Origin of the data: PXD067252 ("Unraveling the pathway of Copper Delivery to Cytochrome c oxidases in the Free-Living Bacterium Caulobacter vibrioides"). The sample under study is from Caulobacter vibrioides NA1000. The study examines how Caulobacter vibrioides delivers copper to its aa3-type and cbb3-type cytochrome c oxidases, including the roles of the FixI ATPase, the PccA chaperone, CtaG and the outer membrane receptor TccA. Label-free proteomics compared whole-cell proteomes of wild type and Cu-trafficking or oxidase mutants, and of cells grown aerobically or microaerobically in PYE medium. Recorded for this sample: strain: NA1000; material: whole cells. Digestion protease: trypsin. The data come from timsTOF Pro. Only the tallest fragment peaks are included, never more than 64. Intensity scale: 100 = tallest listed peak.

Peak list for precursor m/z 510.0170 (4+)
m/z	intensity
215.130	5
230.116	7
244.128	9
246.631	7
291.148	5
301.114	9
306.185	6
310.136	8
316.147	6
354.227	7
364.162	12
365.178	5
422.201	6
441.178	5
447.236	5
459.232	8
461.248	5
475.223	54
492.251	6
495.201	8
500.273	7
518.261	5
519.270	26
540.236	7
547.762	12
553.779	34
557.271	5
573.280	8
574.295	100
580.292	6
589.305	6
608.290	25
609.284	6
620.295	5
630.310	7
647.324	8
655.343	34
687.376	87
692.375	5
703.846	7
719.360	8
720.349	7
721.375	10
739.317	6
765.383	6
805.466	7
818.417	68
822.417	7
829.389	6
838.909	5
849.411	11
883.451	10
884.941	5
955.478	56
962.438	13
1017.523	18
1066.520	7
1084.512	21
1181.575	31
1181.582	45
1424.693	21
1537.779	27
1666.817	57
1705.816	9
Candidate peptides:
1) IASVELDKPEHMIVGQDR - 99%
Elemental formula: C87H145N25O29S
Precursor error: +1.4 ppm
Explained intensity: 63%
Bond coverage: 12 of 17
Species: Caulobacter vibrioides
Order taken from the database: I1-S3, G15-R18
Peaks accounted for: internal DK = 244.128; internal GQD = 301.114; internal PEH = 364.162; y_4+ = 475.223; internal PEHM = 495.201; b_5+ = 500.273; y_5-NH3+ = 557.271; y_5+ = 574.295; y_15+++ = 589.305; internal PEHMI = 608.290; y_11++ = 655.343; y_6+ = 687.376; y_12-H2O++ = 703.846; y_7+ = 818.417; y_15++ = 883.451; y_8+ = 955.478; y_9-H2O+ = 1066.520; y_9+ = 1084.512; y_10+ = 1181.575; y_12+ = 1424.693; y_13+ = 1537.779; y_14+ = 1666.817